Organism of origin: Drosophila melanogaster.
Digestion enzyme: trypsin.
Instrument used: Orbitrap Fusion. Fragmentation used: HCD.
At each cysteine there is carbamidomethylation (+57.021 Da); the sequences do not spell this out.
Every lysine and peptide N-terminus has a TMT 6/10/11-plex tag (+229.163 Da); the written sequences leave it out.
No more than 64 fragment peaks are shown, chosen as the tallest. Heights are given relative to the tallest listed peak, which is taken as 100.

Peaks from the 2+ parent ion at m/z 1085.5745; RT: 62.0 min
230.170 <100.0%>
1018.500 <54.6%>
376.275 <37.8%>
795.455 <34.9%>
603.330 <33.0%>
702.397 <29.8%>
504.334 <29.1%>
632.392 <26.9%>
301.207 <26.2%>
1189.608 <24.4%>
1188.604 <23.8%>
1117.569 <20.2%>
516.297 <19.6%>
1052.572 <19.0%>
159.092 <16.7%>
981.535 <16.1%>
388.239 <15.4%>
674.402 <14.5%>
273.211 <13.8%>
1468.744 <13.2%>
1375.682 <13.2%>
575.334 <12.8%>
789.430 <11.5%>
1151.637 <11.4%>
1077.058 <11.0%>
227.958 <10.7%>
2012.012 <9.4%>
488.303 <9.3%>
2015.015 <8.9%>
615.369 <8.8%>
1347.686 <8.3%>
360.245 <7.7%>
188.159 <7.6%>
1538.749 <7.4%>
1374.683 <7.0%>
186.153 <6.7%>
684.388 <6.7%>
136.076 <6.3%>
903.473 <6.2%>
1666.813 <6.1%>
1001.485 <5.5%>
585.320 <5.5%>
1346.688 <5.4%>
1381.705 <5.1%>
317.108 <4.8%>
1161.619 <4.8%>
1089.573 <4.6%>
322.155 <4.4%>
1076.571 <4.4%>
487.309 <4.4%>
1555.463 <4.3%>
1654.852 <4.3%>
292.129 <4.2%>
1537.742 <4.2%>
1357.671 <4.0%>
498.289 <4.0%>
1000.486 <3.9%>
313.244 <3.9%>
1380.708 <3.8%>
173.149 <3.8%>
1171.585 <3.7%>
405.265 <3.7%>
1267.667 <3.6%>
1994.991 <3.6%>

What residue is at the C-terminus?
Lysine, K.

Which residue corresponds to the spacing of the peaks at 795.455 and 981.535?
The peaks are 186.080 apart, matching tryptophan (W) with residue mass 186.079.

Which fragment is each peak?
136.076 [immonium Y]; 159.092 [immonium W]; 230.170 [intact tag]; 273.211 [a_1]; 292.129 [internal-YQ]; 301.207 [b_1]; 360.245 [a_2]; 376.275 [y_1]; 388.239 [b_2]; 487.309 [y_2-NH3]; 488.303 [a_3]; 498.289 [b_3-H2O]; 504.334 [y_2]; 516.297 [b_3]; 615.369 [y_3-NH3]; 632.392 [y_3]; 795.455 [y_4]; 981.535 [y_5]; 1052.572 [y_6]; 1076.571 [precursor-H2O^2]; 1077.058 [precursor-NH3^2]; 1151.637 [y_7]; 1654.852 [y_12]; 1666.813 [b_13]

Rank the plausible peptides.
1. ASQDVSTTVAWYQQK - 90%

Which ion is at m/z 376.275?
m/z 376.275 is y_1: the last residue (K), charge 1+.

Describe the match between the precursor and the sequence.
A theoretical m/z of 1085.5809 puts the error at -5.9 ppm.

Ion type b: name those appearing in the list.
b1, b2, b3 and b13.